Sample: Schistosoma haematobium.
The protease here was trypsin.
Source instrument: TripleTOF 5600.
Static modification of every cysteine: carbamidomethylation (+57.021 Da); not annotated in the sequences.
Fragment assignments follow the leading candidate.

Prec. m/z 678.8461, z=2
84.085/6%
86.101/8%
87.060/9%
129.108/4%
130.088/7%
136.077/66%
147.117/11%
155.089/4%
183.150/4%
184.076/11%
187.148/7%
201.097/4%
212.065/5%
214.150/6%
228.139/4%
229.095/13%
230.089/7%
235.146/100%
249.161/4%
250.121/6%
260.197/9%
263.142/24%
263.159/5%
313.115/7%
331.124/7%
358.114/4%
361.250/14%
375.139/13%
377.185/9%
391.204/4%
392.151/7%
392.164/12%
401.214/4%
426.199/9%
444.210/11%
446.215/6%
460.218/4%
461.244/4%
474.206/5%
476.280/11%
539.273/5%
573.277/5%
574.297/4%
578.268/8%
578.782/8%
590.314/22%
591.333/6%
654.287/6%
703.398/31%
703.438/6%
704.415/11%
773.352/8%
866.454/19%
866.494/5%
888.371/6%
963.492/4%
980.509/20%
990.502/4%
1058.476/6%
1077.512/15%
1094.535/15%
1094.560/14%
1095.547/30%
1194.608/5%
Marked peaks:
mz,ion
130.088,y1-NH3
136.077,imm. Y
201.097,internal NN-CO
229.095,internal NN
235.146,a2
260.197,y2
263.142,b2
313.115,internal NDT-H2O
331.124,internal NDT
361.250,y3
377.185,b3
444.210,internal LNDT
474.206,b4-NH3
476.280,y4
539.273,y9-NH3²⁺
573.277,y5-NH3
590.314,y5
654.287,b5
703.398,y6
866.454,y7
963.492,y8-NH3
980.509,y8
1077.512,y9-NH3
1094.560,y9
Top hit: YVNNYLNDTLK
Confidence: very high
Lower-ranked matches: none
Formula: C61H93N15O20; Calculated mass: 1355.6721 Da; Share of listed intensity explained: 59%; Cleavages seen: 8 of 10; Measured neutral mass: 1355.678 Da; Order not shown by the fragments: Y1-V2, L10-K11